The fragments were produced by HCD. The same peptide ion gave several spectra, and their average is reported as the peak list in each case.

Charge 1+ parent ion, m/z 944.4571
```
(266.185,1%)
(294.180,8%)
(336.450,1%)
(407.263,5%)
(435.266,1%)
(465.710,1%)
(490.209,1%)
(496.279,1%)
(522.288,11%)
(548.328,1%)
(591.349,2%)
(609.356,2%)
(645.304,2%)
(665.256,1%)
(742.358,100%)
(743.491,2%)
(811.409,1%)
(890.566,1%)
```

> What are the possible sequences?
TTPPVLDSD - high

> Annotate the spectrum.
y6 at 645.304, y7 at 742.358, b5 at 496.279, b6 at 609.356, b8 at 811.409, b6-H2O at 591.349, PPV internal at 294.180, PPVL internal at 407.263, PPVLD internal at 522.288

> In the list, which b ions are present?
b5, b6 and b8.

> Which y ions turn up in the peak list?
y6 and y7.

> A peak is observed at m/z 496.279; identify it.
Ion: b5. m/z: 496.279. Corresponds to the first 5 residues (TTPPV), charge 1+.